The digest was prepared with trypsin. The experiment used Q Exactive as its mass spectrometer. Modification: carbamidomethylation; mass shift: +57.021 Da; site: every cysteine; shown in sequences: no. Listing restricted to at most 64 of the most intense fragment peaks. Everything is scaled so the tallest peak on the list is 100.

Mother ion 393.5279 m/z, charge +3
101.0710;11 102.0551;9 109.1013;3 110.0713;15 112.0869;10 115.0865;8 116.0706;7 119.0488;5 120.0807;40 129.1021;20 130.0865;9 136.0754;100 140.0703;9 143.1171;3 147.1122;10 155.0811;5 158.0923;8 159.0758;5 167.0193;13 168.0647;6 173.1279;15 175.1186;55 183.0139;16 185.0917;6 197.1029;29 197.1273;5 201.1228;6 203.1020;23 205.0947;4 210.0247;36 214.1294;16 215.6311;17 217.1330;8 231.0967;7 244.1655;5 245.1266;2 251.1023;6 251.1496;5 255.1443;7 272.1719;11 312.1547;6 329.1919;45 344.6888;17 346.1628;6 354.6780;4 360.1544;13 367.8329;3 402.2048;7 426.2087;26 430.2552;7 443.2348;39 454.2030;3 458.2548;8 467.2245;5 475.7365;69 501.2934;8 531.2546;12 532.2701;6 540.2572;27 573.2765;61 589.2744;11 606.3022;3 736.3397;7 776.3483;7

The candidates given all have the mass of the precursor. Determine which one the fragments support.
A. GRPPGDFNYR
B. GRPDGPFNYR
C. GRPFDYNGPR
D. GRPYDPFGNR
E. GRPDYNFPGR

C
How many b and y ions match? 2 for A, 3 for B, 10 for C, 3 for D and 5 for E.

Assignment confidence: confident
Peaks accounted for:
m/z 112.0869: immonium R-NH3
m/z 120.0807: immonium F
m/z 136.0754: immonium Y
m/z 155.0811: int GP
m/z 158.0923: y1-NH3
m/z 175.1186: y1
m/z 197.1029: b2-NH3
m/z 214.1294: b2
m/z 217.1330: int PF-CO
m/z 245.1266: int PF
m/z 255.1443: y2-NH3
m/z 272.1719: y2
m/z 329.1919: y3
m/z 360.1544: int PFD
m/z 426.2087: y4-NH3
m/z 430.2552: a4
m/z 443.2348: y4
m/z 454.2030: b8 2+
m/z 458.2548: b4
m/z 573.2765: b5
m/z 589.2744: y5-NH3
m/z 606.3022: y5
m/z 736.3397: b6